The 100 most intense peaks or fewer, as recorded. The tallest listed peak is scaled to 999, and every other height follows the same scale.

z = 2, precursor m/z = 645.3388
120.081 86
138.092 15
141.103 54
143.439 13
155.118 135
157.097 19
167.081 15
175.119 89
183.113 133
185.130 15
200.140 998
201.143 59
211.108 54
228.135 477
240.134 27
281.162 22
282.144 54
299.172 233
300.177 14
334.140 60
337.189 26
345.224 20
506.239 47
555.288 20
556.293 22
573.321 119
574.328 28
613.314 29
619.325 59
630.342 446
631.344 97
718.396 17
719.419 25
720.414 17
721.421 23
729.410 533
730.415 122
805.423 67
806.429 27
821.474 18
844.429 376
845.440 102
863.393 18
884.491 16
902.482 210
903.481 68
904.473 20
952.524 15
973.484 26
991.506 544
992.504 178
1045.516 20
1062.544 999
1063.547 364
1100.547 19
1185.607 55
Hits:
- NIAFDVGPMGIR, probability 99%
Mass error: +2.5 ppm | Share of listed intensity explained: 77% | Bonds covered: 7 of 11 | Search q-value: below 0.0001 | Species: Brucella abortus | Precursor neutral mass: 1288.663 Da | Residues whose order the peaks leave open: N1-I2, F4-D5, P8-M9, G10-I11
Marked peaks:
m/z 175.119: y1
m/z 345.224: y3
m/z 573.321: y5
m/z 630.342: y6
m/z 729.410: y7
m/z 991.506: y9
m/z 1062.544: y10
m/z 228.135: b2
m/z 299.172: b3
m/z 556.293: y5-NH3
m/z 613.314: y6-NH3
m/z 1045.516: y10-NH3
m/z 211.108: b2-NH3
m/z 281.162: b3-H2O
m/z 282.144: b3-NH3
m/z 200.140: a2
m/z 157.097: int. VG
m/z 185.130: int. IA
m/z 334.140: int. AFD
m/z 120.081: imm. F
m/z 201.143: a2 iso1
m/z 300.177: b3 iso1
m/z 574.328: y5 iso1
m/z 631.344: y6 iso1
m/z 730.415: y7 iso1
m/z 992.504: y9 iso1
m/z 1063.547: y10 iso1

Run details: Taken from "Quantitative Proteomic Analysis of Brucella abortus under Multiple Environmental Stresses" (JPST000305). The sample material stems from Brucella abortus. The sample: strain: 104-M; material: cells. The protease used was trypsin. Data acquired on Q Exactive.